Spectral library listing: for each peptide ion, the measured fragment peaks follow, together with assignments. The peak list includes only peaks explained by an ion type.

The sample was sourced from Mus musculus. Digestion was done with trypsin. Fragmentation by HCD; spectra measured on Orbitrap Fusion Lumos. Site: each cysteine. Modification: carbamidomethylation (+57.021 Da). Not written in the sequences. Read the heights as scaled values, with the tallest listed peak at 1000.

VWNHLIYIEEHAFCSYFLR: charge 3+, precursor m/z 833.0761
175.119 <216> y1, 252.110 <259> internal NH, 258.155 <245> a2, 286.154 <194> b2, 365.196 <171> internal NHL, 373.211 <298> b6-H2O++, 600.790 <178> y9++, 650.345 <307> b5,
685.359 <184> y5, 763.427 <260> b6, 845.401 <437> y6, 867.896 <211> y13++, 924.440 <219> y14++, 924.940 <309> y14++ isotope, 980.999 <163> y15++, 981.497 <244> y15++ isotope,
992.466 <920> y7, 1063.502 <1000> y8, 1200.565 <376> y9, 1297.658 <202> b10, 1329.602 <186> y10, 1458.646 <243> y11
ID confidence: 99%

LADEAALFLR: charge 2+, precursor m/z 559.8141
120.080 <185> Imm-F, 157.133 <331> a2, 175.118 <212> y1, 185.127 <242> b2, 245.075 <94> internal DE, 300.155 <130> b3, 316.115 <110> internal ADE, 435.271 <158> y3,
619.393 <378> y5, 690.431 <449> y6, 819.470 <291> y7, 934.499 <1000> y8, 1005.522 <879> y9
ID confidence: 99%

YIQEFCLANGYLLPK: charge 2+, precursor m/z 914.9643
120.080 <180> Imm-F, 129.102 <161> y1-H2O, 136.075 <578> Imm-Y, 147.113 <170> y1, 226.156 <125> y2-H2O, 230.114 <144> internal QE-CO, 240.098 <80> internal QE-H2O, 242.151 <86> internal IQ,
244.166 <1000> y2, 249.161 <814> a2, 258.109 <380> internal QE, 277.155 <242> b2, 335.136 <101> internal NGY, 357.252 <208> y3, 371.193 <85> internal IQE, 448.221 <127> internal NGYL,
534.262 <147> b4, 690.423 <121> y6, 767.902 <92> y13-H2O++, 804.462 <162> y7, 875.505 <400> y8, 988.584 <221> y9, 1148.623 <360> y10, 1295.687 <390> y11,
1424.739 <242> y12, 1535.745 <86> y13-NH3, 1552.788 <113> y13
ID confidence: 90%